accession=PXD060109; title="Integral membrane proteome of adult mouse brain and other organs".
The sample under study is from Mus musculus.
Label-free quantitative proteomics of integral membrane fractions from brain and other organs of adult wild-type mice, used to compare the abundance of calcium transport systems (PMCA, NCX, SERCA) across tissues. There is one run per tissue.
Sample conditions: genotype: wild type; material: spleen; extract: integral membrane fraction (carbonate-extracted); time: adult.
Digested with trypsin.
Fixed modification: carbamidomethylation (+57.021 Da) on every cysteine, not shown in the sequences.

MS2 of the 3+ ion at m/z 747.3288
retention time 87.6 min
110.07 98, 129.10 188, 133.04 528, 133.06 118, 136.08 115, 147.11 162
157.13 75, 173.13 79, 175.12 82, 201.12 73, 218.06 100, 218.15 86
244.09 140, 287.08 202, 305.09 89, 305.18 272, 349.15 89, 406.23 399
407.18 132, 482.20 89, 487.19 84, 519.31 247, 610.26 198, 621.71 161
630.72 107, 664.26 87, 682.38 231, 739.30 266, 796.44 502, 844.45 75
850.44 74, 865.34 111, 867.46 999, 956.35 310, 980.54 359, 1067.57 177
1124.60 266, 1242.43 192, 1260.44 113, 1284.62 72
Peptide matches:
1. DQTHQEGCCGSLANYLTSAK (secure, 99%)
PTMs: only the fixed ones; Matched intensity: 83%; Backbone bonds with an ion: 15 of 19; Source protein: Ferroportin (Slc40a1, Q9JHI9); Organism: Mus musculus; Measured neutral mass: 2238.965 Da; Stretches of unproven order: D1-Q2, T3-H4, G7-C8, A13-N14
Fragment annotation:
867.46 → y8
133.04 → imm C(cam)
406.23 → y4
980.54 → y9
956.35 → b8
305.18 → y3
1124.60 → y11
739.30 → b6
519.31 → y5
682.38 → y6
287.08 → internal-CGS-18
610.26 → b5
1242.43 → b11-18
129.10 → y1-18
1067.57 → y10
147.11 → y1
621.71 → b11-18^2+
244.09 → b2
136.08 → imm Y
1260.44 → b11
630.72 → b11^2+
218.06 → internal-GC
110.07 → imm H
349.15 → internal-ANY
305.09 → internal-CGS
482.20 → b4
218.15 → y2
850.44 → y8-17
201.12 → y2-17
1284.62 → y12